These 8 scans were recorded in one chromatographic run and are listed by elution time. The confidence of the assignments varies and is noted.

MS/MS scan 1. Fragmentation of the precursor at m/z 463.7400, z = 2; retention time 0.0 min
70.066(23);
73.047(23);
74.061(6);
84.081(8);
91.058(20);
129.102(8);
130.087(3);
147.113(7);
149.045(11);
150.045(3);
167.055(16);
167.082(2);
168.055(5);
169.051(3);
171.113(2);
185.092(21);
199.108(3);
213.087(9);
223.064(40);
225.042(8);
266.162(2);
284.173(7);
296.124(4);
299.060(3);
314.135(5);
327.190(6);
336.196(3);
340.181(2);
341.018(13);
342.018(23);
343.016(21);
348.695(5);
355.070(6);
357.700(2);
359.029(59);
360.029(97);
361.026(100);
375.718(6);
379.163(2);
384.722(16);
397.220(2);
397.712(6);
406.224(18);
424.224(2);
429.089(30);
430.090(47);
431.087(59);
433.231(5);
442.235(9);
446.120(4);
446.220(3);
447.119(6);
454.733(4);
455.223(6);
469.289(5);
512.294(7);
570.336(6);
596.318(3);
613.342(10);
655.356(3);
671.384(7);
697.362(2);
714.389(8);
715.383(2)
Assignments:
y1 147.11
y2 284.17
y4 512.29
y5 613.34
y6 714.39
y6++ 357.70
y7++ 406.22
b2 213.09
b3 314.14
y1-H2O 129.10
y1-NH3 130.09
y2-H2O 266.16
y5-NH3 596.32
y6-NH3 697.36
y6-H2O++ 348.70
y7-H2O++ 397.22
y7-NH3++ 397.71
b3-H2O 296.12
a2 185.09
parent-H2O++ 454.73
parent-NH3++ 455.22
imm. P 70.07
imm. T 74.06
imm. K-NH3 84.08
Peptide call: DPTTGK[+43.0058]HK
Reliability: moderate
Also possible: none in contention

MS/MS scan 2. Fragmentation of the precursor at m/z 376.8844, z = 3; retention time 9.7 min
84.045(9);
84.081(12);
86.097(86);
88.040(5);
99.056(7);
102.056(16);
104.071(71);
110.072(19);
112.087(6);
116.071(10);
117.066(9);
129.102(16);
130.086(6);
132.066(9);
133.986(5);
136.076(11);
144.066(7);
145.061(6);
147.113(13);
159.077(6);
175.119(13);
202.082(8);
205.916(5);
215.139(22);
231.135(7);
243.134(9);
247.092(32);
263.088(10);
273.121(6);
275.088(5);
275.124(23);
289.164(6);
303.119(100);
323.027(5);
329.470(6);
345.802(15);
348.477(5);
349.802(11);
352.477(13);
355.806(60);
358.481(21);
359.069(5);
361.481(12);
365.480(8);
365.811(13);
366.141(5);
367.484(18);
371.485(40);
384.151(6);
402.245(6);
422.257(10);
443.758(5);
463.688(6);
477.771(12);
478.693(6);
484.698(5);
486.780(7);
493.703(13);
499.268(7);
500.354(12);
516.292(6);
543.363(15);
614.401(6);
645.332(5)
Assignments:
y1 147.11
y4 543.36
y5 614.40
y8++ 443.76
b2 243.13
y1-H2O 129.10
y1-NH3 130.09
y9-H2O++ 499.27
a2 215.14
imm. E-H2O 84.05
imm. K-NH3 84.08
imm. L/I 86.10
imm. E 102.06
Peptide call: LENSAAPK[+43.0058]KK
Reliability: very low
Also possible: LENSAAPKK[+43.0058]K [very low]
The doubt is over which residue is modified.

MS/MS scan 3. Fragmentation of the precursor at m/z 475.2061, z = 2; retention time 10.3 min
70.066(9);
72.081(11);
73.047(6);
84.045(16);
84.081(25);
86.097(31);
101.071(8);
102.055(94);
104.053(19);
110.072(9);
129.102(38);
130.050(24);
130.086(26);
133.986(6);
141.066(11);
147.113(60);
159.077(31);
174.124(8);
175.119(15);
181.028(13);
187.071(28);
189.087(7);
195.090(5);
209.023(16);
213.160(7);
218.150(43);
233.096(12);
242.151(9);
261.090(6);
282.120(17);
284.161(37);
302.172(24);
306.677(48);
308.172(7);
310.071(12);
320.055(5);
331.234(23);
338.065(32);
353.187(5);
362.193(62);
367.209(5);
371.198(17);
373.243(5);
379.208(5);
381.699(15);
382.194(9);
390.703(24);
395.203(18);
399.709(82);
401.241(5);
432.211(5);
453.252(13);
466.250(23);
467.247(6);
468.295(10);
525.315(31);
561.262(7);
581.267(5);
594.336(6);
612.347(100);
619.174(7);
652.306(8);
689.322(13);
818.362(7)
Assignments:
y1 147.11
y2 218.15
y3 331.23
y4 468.30
y5 525.32
y6 612.35
y6++ 306.68
y7++ 371.20
y8++ 399.71
b2 209.02
b3 338.07
b6 619.17
y1-H2O 129.10
y1-NH3 130.09
y6-H2O 594.34
y7-H2O++ 362.19
y8-H2O++ 390.70
b3-H2O 320.06
a2 181.03
a3 310.07
internal GE-CO 159.08
internal GE 187.07
internal SGH 282.12
internal GHL 308.17
internal GHLA 379.21
internal SGHL 395.20
imm. E-H2O 84.05
imm. K-NH3 84.08
imm. L/I 86.10
imm. E 102.06
imm. H 110.07
Peptide call: C[+47.9847]GESGHLAK
Reliability: high
Also possible: none in contention

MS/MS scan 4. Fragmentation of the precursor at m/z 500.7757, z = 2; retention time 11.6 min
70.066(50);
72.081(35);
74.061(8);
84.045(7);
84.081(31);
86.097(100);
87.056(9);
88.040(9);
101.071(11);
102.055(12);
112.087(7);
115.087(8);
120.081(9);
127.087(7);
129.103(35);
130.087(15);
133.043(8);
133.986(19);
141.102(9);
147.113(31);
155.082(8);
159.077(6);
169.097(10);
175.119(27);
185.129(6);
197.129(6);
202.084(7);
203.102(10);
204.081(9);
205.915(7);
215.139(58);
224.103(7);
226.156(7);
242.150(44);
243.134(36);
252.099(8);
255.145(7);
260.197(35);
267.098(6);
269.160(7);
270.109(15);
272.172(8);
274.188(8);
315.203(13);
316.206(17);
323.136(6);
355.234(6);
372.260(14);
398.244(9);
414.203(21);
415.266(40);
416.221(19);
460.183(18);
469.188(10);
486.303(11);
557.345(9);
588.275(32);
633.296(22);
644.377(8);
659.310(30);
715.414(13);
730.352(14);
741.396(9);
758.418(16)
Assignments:
y1 147.11
y3 415.27
y4 486.30
y5 557.35
y6 644.38
y7 758.42
b2 243.13
y1-H2O 129.10
y1-NH3 130.09
y3-NH3 398.24
y7-NH3 741.40
a2 215.14
imm. P 70.07
imm. E-H2O 84.05
imm. K-NH3 84.08
imm. L/I 86.10
imm. N 87.06
imm. E 102.06
Peptide call: LENSAAPK[+43.0058]K
Reliability: high
Also possible: none in contention

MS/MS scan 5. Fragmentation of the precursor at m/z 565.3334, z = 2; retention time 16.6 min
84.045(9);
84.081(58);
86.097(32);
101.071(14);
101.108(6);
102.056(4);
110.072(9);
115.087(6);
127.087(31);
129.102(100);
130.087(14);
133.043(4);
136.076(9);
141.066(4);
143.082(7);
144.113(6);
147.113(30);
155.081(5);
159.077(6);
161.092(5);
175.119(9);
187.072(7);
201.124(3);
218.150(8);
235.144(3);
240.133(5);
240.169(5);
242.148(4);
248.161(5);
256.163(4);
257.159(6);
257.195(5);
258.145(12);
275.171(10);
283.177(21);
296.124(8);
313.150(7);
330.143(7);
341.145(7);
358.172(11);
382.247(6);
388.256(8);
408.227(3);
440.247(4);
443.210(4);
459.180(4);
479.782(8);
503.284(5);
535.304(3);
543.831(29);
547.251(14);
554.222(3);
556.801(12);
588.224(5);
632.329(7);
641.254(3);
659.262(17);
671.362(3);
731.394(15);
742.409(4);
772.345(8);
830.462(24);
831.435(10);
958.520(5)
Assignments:
y1 147.11
y4 503.28
y5 632.33
y6 731.39
y7 830.46
y8++ 479.78
y1-H2O 129.10
y1-NH3 130.09
y2-H2O 258.15
b2-NH3 283.18
b3-NH3 382.25
a1 144.11
imm. E-H2O 84.05
imm. K-NH3 84.08
imm. L/I 86.10
imm. K 101.11
imm. E 102.06
Peptide call: K[+43.0058]KVVELNEK
Reliability: high
Also possible: none in contention

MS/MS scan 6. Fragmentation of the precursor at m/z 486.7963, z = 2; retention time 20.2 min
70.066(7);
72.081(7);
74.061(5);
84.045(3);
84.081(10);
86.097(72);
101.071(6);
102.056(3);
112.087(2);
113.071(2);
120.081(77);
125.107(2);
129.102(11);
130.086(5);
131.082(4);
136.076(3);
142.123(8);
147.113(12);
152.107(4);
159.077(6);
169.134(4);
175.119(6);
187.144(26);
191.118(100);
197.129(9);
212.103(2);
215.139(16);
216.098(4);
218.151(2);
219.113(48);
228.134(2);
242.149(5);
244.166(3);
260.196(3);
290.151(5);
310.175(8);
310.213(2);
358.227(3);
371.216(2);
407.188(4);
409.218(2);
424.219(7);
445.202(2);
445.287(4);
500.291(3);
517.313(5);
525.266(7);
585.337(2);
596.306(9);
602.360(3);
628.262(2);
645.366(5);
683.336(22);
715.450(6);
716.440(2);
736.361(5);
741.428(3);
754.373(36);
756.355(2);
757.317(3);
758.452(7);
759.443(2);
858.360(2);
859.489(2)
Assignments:
y1 147.11
y2 218.15
y4 517.31
y5 645.37
y6 758.45
y7 859.49
b2 215.14
y1-H2O 129.10
y1-NH3 130.09
y4-NH3 500.29
y6-NH3 741.43
y6-NH3++ 371.22
b2-H2O 197.13
b3-H2O 310.21
a2 187.14
imm. T 74.06
imm. Q-NH3 84.05
imm. K-NH3 84.08
imm. L/I 86.10
imm. Q 101.07
Peptide call: LTLQQK[+43.0058]AK
Reliability: moderate
Also possible: none in contention

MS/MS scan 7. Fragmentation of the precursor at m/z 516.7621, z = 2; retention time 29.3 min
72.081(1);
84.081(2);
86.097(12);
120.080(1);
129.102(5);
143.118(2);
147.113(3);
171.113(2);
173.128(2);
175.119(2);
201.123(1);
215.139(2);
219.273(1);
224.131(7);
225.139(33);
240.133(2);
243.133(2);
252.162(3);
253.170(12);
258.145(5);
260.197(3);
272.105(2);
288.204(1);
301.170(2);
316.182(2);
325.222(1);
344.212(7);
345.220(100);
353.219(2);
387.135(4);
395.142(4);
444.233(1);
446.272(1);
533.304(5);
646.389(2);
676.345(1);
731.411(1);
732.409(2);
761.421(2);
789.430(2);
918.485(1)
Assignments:
y1 175.12
y2 288.20
y4 446.27
y5 533.30
y6 646.39
y7 761.42
b2 272.11
b3 387.14
imm. K-NH3 84.08
imm. L/I 86.10
Peptide call: C[+39.9949]KDISSALR
Reliability: low
Also possible: none in contention

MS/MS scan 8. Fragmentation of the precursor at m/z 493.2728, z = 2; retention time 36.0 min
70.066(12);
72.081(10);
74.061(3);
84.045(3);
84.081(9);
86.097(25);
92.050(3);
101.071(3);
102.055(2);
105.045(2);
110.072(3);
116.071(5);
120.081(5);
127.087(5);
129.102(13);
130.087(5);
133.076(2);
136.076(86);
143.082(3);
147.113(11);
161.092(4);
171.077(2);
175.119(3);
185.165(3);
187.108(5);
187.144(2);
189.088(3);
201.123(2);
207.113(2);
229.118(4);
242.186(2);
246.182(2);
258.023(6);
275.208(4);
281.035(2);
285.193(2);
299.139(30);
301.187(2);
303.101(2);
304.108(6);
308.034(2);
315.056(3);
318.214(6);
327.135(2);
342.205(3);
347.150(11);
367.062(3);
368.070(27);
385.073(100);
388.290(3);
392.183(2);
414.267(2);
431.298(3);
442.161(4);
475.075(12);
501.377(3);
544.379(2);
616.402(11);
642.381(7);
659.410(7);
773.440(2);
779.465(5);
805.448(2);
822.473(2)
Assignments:
y1 147.11
y2 318.21
y3 431.30
y4 544.38
y5 659.41
y6 822.47
b2 327.14
b3 442.16
y1-H2O 129.10
y1-NH3 130.09
y2-NH3 301.19
y3-NH3 414.27
y5-NH3 642.38
y6-NH3 805.45
a2 299.14
internal DIL 342.21
internal YDI 392.18
imm. K-NH3 84.08
imm. L/I 86.10
imm. Y 136.08
Peptide call: YYDILK[+43.0058]K
Reliability: moderate
Also possible: none in contention

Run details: Biological source: Homo sapiens. RNA pull-down with streptavidin magnetic beads; eluted proteins were run on SDS-PAGE and Coomassie stained, then in-gel digested with trypsin and desalted on C18; analysed by nanoLC-MS/MS (60 min gradient, C18) on a Q Exactive HF-X with DDA in positive mode. Sample conditions: treatment: bait: biotinylated LINC00955 RNA probe. Proteins were subjected to digestion with trypsin. Fragmentation = HCD.